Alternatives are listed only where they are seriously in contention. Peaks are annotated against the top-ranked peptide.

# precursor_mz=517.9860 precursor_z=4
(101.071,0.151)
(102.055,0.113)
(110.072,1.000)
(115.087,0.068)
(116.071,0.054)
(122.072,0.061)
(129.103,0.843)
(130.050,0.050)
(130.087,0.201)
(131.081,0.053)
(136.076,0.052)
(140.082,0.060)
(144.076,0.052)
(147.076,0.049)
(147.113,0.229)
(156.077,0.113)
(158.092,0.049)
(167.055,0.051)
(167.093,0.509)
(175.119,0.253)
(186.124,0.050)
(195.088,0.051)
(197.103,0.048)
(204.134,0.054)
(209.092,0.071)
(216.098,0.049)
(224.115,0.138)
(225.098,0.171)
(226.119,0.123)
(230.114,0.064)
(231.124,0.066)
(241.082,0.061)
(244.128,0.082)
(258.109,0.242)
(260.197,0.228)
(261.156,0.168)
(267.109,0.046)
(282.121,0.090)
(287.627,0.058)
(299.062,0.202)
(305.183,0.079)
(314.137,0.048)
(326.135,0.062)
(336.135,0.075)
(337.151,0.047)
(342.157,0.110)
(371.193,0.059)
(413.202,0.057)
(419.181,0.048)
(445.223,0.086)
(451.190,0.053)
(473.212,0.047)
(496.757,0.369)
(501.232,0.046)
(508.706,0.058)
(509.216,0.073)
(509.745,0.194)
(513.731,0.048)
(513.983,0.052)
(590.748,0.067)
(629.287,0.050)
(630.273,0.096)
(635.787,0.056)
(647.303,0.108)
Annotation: {"147.113": "y1 +K", "261.156": "y2 +N", "131.081": "y2++", "647.303": "y5 +QEE", "445.223": "y7++ +NK", "635.787": "y10++ +HED", "195.088": "b1 +[Carbamidomethyl]-H", "282.121": "b2 +S", "419.181": "b3 +H", "336.135": "b5++ +HD", "590.748": "b9++", "129.103": "y1-H2O", "130.087": "y1-NH3", "244.128": "y2-NH3", "501.232": "y4-H2O", "629.287": "y5-H2O", "630.273": "y5-NH3", "167.093": "a1", "513.731": "precursor-NH3++++", "101.071": "imm Q", "102.055": "imm E", "110.072": "imm H", "513.983": "precursor-NH3++++ iso1"}
Possible peptides:
  [Carbamidomethyl]-HSHHDKHEDNKQEENK (prob. 0.55)
  H[Carbamidomethyl]SHHDKHEDNKQEENK (prob. 0.20)
  HSH[Carbamidomethyl]HDKHEDNKQEENK (prob. 0.10)
From protein: Filaggrin (FLG, P20930)
Location: 104-119
Taxon: Homo sapiens
Neutral mass: 2067.915 Da

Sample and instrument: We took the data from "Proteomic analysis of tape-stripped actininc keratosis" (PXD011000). The sample material stems from Homo sapiens. The sample: material: skin stratum corneum (tape strip); clinical group: actinic keratosis lesion. Proteolysis was carried out with trypsin. Recorded with HCD fragmentation (instrument: Q Exactive).